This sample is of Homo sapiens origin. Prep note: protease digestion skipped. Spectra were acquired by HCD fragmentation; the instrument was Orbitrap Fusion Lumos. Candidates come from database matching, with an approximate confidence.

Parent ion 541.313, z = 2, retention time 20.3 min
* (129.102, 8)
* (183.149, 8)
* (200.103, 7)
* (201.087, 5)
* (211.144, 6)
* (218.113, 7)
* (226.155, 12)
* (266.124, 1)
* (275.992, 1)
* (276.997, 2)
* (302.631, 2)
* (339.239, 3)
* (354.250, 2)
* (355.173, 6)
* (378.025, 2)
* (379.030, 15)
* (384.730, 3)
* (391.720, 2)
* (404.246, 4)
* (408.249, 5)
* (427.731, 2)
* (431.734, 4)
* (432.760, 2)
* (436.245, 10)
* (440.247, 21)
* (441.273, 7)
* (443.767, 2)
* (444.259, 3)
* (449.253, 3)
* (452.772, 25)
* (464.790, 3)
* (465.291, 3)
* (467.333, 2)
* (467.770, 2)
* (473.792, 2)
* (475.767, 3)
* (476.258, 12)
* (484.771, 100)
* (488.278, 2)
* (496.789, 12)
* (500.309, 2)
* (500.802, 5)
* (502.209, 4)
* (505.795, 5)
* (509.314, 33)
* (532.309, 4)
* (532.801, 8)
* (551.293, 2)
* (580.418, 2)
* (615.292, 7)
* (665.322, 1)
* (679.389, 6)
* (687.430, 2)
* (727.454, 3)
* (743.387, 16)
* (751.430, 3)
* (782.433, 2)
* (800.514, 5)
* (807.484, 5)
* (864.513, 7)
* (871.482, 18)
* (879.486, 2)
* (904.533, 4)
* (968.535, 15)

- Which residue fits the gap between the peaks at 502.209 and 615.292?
  The spacing comes out at 113.083. That corresponds to leucine or isoleucine (L/I), residue mass 113.084.

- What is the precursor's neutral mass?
  First m/z − 1.00728, then × 2: 1080.611 Da.

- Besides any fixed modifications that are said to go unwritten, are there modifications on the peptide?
  Yes, list oxidation on M6.

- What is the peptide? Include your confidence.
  {"IPKKLM[Oxidation]HQA": "99%"}

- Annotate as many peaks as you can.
  183.149 [a2], 200.103 [y2-H2O], 201.087 [y2-NH3], 211.144 [b2], 218.113 [y2], 226.155 [int PK], 266.124 [int HQ], 339.239 [b3], 354.250 [int PKK], 355.173 [y3], 404.246 [y7-CH4SO++], 427.731 [y7-NH3++], 432.760 [b7++], 436.245 [y7++], 452.772 [y8-CH4SO++], 467.333 [b4], 476.258 [y8-NH3++], 484.771 [y8++], 488.278 [b8-NH3++], 496.789 [b8++], 502.209 [y4], 509.314 [p-CH4SO++], 532.309 [p-H2O++], 532.801 [p-NH3++], 551.293 [y5-CH4SO], 580.418 [b5], 615.292 [y5], 679.389 [y6-CH4SO], 727.454 [b6], 743.387 [y6], 751.430 [int PKKLM[Oxidation]H], 800.514 [b7-CH4SO], 807.484 [y7-CH4SO], 864.513 [b7], 871.482 [y7], 904.533 [y8-CH4SO], 968.535 [y8]

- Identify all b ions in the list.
  b2, b3, b4, b5, b6, b7 and b8.